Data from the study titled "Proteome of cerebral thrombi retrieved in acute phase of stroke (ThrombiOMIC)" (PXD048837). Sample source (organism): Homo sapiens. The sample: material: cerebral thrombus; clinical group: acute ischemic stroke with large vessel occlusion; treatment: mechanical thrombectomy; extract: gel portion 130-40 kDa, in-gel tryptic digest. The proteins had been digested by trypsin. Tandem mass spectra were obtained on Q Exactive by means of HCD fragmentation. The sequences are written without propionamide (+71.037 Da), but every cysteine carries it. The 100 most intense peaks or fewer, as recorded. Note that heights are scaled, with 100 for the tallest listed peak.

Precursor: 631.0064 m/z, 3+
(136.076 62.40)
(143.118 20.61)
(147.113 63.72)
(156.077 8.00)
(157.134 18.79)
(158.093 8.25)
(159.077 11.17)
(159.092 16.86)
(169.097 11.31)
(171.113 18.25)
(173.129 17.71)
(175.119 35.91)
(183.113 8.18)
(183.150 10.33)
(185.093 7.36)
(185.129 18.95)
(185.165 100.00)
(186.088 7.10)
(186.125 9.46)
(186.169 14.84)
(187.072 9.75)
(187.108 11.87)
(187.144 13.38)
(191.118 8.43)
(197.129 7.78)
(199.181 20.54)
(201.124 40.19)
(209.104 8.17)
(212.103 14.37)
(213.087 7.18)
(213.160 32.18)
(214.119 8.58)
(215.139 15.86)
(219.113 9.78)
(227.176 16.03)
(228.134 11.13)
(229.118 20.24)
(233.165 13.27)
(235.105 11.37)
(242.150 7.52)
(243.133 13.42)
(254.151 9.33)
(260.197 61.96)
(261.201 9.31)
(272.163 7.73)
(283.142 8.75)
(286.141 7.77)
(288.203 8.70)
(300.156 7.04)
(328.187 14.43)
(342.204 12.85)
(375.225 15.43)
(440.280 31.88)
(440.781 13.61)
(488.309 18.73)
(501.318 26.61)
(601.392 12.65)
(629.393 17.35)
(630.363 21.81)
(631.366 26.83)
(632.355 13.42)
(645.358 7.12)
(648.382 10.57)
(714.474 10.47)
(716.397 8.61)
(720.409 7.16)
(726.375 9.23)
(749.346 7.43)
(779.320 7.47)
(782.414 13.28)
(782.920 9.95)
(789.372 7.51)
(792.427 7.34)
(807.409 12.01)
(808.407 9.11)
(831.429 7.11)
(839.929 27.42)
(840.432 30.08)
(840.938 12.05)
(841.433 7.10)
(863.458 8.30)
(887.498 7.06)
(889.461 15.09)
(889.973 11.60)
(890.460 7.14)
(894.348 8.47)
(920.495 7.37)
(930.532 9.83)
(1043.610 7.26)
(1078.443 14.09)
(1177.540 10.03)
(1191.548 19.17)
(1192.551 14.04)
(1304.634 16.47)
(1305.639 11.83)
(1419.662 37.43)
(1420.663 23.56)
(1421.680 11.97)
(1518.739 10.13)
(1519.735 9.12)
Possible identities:
#1 IVDLGDNLEDALILDIK with a sodium ion in place of a proton (+21.982 Da) (unlocalised), 90%
Protein match: Spectrin alpha chain, erythrocytic 1 (SPTA1, P02549); Location: 2216-2232; Species: Homo sapiens; Measured neutral mass: 1889.997 Da
Annotated peaks: 147.113 y1, 185.165 a2, 186.169 a2 M+1, 213.160 b2, 260.197 y2, 261.201 y2 M+1, 286.141 int(DLG), 328.187 b3, 342.204 int(ILD), 375.225 y3, 488.309 y4, 601.392 y5, 714.474 y6, 782.414 y14 2+, 782.920 y14 2+ M+1, 839.929 y15 2+, 840.432 y15 2+ M+1, 840.938 y15 2+ M+2, 841.433 y15 2+ M+3, 889.461 y16 2+, 1177.540 b11